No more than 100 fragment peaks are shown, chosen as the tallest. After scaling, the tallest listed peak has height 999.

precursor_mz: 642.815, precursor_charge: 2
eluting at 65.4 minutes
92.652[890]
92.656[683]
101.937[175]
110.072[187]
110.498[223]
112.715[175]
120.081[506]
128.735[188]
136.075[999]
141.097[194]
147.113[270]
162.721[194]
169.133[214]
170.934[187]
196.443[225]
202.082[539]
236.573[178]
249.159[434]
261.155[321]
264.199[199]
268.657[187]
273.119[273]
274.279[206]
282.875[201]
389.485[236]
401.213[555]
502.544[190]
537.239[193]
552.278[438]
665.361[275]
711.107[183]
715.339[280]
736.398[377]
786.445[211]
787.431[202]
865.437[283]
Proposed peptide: NSAFEALYQNK (99%)
Modified residues: none
Elemental formula: C57H85N15O19
Share of listed intensity explained: 40%
Bond coverage: 8 of 10
Protein's organism: Sparus aurata
Ion assignments:
* 120.081 = imm(F)
* 136.075 = imm(Y)
* 147.113 = y1
* 202.082 = b2
* 261.155 = y2
* 273.119 = b3
* 552.278 = y4
* 665.361 = y5
* 715.339 = b7-H2O
* 736.398 = y6
* 865.437 = y7

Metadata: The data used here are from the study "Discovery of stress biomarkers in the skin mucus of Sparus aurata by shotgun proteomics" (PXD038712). The sample originates from Sparus aurata. Conditions of this sample: material: skin mucus; treatment: hypoxia. The digest was prepared with trypsin. The mass spectrometer used for acquisition was Q Exactive.